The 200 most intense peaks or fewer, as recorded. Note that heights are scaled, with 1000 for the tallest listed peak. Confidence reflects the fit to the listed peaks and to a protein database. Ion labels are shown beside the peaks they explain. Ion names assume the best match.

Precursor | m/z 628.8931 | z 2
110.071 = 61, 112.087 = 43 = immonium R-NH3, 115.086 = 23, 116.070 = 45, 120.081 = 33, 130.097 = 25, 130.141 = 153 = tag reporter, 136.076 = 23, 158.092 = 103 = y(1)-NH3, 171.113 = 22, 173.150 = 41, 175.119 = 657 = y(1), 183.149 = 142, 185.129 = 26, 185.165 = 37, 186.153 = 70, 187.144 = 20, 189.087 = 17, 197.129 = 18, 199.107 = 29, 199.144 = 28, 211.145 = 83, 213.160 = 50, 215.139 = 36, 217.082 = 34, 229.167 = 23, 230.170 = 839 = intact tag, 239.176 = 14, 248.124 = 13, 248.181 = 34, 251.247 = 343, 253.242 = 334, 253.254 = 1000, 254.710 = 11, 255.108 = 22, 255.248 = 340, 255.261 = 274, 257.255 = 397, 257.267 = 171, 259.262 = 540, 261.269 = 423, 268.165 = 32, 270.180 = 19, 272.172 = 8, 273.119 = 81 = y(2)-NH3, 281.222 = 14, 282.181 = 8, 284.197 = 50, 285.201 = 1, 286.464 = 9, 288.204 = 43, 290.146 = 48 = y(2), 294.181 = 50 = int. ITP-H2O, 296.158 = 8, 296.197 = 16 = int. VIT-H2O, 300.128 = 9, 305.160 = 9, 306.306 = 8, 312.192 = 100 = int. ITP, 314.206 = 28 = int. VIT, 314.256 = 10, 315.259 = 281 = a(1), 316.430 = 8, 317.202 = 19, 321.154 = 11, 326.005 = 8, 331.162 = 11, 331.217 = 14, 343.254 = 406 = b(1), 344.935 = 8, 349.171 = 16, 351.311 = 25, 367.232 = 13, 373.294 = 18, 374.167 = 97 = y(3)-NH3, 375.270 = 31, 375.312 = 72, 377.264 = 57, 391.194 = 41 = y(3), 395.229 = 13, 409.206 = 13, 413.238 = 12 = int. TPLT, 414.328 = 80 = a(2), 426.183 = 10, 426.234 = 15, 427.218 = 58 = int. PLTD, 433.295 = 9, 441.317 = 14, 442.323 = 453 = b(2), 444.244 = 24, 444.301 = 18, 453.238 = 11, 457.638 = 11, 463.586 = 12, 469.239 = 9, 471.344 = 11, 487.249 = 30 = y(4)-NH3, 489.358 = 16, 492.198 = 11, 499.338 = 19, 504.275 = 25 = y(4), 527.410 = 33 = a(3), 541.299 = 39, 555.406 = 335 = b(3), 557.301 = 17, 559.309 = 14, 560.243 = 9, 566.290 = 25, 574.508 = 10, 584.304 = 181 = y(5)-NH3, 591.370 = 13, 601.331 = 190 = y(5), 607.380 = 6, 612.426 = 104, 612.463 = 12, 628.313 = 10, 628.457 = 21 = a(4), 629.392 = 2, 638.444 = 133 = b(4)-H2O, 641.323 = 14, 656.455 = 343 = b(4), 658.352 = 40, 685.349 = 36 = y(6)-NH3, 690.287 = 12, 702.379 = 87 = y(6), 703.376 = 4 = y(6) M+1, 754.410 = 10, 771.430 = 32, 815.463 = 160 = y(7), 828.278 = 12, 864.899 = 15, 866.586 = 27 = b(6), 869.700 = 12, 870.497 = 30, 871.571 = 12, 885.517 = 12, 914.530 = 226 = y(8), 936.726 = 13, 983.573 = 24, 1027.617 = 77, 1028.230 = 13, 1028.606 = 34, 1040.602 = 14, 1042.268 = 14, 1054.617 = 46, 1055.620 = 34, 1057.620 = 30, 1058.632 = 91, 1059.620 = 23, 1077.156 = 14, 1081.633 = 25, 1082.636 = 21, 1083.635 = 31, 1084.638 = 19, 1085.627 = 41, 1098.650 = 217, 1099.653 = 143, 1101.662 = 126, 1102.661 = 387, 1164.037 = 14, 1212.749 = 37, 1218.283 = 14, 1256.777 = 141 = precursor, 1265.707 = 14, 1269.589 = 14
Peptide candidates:
1. [+229.1629]-LVITPLTDR, probability 99%
Modified residues: a TMT 6/10/11-plex tag on the N-terminus | Molecular formula: C54[13C]4H102N13[15N]O16 | Calculated monoisotopic mass: 1255.7703 Da | Mass error: +1.1 ppm | Matched intensity: 42% | Precursor neutral mass: 1255.772 Da

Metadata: This sample is of Mytilus galloprovincialis origin. Sample conditions: material: oocytes; multiplexed conditions: seawater control, DMSO 1.5 M, ethylene glycol 1.5 M, each cryoprotectant with flash freezing or monitored slow freezing; fraction: 6. The protein sample was treated with trypsin for digestion. Instrument for these spectra: LTQ Orbitrap Elite.